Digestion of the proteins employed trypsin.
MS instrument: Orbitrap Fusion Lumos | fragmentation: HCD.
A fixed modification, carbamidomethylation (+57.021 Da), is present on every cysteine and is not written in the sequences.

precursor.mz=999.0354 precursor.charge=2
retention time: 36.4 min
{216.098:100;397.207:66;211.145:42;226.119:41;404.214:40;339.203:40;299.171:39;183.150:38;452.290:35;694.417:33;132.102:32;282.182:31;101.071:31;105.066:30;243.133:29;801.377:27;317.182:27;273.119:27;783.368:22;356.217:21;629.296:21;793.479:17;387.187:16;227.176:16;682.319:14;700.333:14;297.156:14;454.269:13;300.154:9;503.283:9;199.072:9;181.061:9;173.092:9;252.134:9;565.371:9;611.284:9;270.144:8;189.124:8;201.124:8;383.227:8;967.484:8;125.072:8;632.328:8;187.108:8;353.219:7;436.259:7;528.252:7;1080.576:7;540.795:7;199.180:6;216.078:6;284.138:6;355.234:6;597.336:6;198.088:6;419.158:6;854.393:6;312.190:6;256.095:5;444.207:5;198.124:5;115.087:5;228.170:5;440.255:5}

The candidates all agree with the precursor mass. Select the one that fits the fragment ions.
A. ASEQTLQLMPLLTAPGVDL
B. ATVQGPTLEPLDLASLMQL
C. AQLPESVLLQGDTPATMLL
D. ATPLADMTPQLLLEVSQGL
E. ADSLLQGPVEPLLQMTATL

The answer is D.

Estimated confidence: very strong, 99%
Ions assigned:
ion	m/z
int(PLAD)	397.21
y4	404.21
int(PQL)	339.20
y3-H2O	299.17
int(PQLL)	452.29
int(PQLLLE)	694.42
y1	132.10
int(PLA)	282.18
imm. Q	101.07
b8	801.38
y3	317.18
int(SQG)	273.12
b8-H2O	783.37
int(LLE)	356.22
int(PLADMT)	629.30
y4-NH3	387.19
b7-H2O	682.32
b7	700.33
b5	454.27
y3-NH3	300.15
y5	503.28
b2	173.09
b3-H2O	252.13
int(PQLLL)	565.37
b3	270.14
y2	189.12
b4	383.23
y6	632.33
b5-H2O	436.26
int(PLADM)	528.25
a4	355.23
int(ADMT)	419.16
int(TPL)	312.19
int(EVSQ)	444.21